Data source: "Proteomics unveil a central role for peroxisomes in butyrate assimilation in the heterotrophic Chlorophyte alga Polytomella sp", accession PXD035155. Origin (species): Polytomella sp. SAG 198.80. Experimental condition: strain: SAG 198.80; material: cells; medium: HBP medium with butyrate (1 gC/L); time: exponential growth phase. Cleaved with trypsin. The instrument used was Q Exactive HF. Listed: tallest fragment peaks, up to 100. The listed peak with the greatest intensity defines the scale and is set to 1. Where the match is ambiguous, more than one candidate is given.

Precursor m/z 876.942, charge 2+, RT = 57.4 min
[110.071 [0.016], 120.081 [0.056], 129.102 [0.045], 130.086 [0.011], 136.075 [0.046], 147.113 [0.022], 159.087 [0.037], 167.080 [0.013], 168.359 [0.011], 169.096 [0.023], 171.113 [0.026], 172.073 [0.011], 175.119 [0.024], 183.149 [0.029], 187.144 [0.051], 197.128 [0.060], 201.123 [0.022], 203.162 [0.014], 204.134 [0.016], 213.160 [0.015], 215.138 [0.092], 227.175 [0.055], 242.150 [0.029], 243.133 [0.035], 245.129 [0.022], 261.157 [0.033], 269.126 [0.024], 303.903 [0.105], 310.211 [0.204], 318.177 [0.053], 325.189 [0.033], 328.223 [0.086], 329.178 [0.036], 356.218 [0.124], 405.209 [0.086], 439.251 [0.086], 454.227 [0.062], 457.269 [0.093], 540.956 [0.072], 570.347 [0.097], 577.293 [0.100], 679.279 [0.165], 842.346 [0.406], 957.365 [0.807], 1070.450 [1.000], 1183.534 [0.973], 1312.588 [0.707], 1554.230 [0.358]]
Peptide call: LTLLELLDYC(cam)NSGGGK
Reliability: very strong, 99%
Alternatives: none
Modifications: carbamidomethylation on C10 | Share of listed intensity explained: 80% | Bond coverage: 13 of 15 | Observed mass: 1751.869 Da | Order not fixed by the main ion series: L1-T2, C10-N11
What each peak is:
- y1, 147.113
- y2, 204.134
- y3, 261.157
- y4, 318.177
- y5, 405.209
- y7, 679.279
- y8, 842.346
- y9, 957.365
- y10, 1070.450
- y11, 1183.534
- y12, 1312.588
- b2, 215.138
- b3, 328.223
- b5, 570.347
- y1-18, 129.102
- y1-17, 130.086
- b2-18, 197.128
- b3-18, 310.211
- a2, 187.144
- int. GGG, 172.073
- int. LL, 227.175
- int. LE, 243.133
- int. LLE, 356.218
- imm(Y), 136.075